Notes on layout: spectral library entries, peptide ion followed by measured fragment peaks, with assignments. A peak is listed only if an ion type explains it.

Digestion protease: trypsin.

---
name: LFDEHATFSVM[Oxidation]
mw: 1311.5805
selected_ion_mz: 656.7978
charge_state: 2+
x: [110.071, 120.081, 166.053, 201.124, 233.165, 265.121, 642.286, 713.327, 814.373, 943.439, 1030.462, 1048.484]
RelativeIntensity: [10, 25, 100, 7, 8, 13, 11, 23, 17, 11, 35, 12]
ann: ["imm H", "imm F", "y1", "y2-CH4SO", "a2", "y2", "b5", "b6", "b7", "b8-H2O", "b9-H2O", "b9"]
Match probability: 0.99

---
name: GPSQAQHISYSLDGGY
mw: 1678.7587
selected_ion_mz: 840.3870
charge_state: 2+
x: [110.071, 127.086, 136.075, 155.084, 182.081, 201.122, 239.103, 296.124, 316.149, 393.138, 411.153, 450.243, 524.237, 552.249, 593.264, 611.270, 678.333, 706.328, 791.413, 802.391, 819.411, 888.435, 906.442, 1041.511, 1051.491, 1069.505, 1111.502, 1138.531, 1156.537, 1241.622, 1251.611, 1269.617, 1310.603, 1384.647]
RelativeIntensity: [10, 30, 83, 23, 100, 21, 52, 22, 19, 11, 22, 9, 13, 11, 8, 12, 17, 44, 25, 17, 81, 26, 46, 12, 28, 47, 14, 35, 50, 12, 21, 29, 12, 16]
ann: ["imm H", "a2", "imm Y", "b2", "y1", "internal-IS", "y2", "y3", "internal-SLD", "y4-H2O", "y4", "internal-AQHI", "y5", "b6-NH3", "y6-H2O", "y6", "a7", "b7", "a8", "b8-NH3", "b8", "b9-H2O", "b9", "a10", "b10-H2O", "b10", "y10", "b11-H2O", "b11", "a12", "b12-H2O", "b12", "y12", "b13"]
Match probability: 0.99

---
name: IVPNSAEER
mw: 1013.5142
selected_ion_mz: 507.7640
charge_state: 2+
x: [102.055, 175.119, 185.165, 299.134, 304.162, 433.206, 504.239, 591.274, 688.291, 705.316, 785.346, 802.370, 901.441]
RelativeIntensity: [3, 4, 21, 1, 4, 2, 3, 15, 4, 18, 14, 100, 1]
ann: ["imm E", "y1", "a2", "internal-PNS", "y2", "y3", "y4", "y5", "y6-NH3", "y6", "y7-NH3", "y7", "y8"]
Match probability: 0.99

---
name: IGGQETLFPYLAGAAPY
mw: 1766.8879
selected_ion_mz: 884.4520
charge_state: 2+
x: [120.081, 136.076, 215.139, 245.129, 271.141, 279.134, 350.172, 374.208, 445.244, 457.241, 485.236, 502.267, 521.278, 568.273, 573.303, 586.285, 681.355, 699.368, 828.421, 846.437, 922.475, 943.485, 1078.565, 1088.546, 1106.550, 1219.636]
RelativeIntensity: [4, 5, 2, 2, 1, 100, 7, 6, 4, 2, 2, 3, 1, 6, 7, 5, 4, 6, 8, 13, 2, 4, 2, 3, 16, 5]
ann: ["imm F", "imm Y", "internal-TL", "internal-FP", "internal-AGAA", "y2", "y3", "internal-PYL", "internal-PYLA", "a5", "b5", "internal-PYLAG", "internal-LFPY", "b6-H2O", "internal-PYLAGA", "b6", "b7-H2O", "b7", "b8-H2O", "b8", "y9", "b9", "a10", "b10-H2O", "b10", "b11"]
Match probability: 0.99

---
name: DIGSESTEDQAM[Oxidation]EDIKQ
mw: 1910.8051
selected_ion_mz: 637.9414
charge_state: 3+
x: [102.055, 201.123, 229.117, 275.172, 286.135, 388.256, 632.329, 715.368, 779.363, 786.400, 801.334, 832.399, 850.401, 961.438, 978.456, 1093.484, 1222.533]
RelativeIntensity: [14, 100, 18, 22, 6, 6, 9, 4, 11, 5, 4, 3, 11, 5, 4, 6, 4]
ann: ["imm E", "a2", "b2", "y2", "b3", "y3", "y5", "y6-CH4SO", "y6", "y7-CH4SO", "b8-H2O", "y7-H2O", "y7", "y8-NH3", "y8", "y9", "y10"]
Match probability: 0.99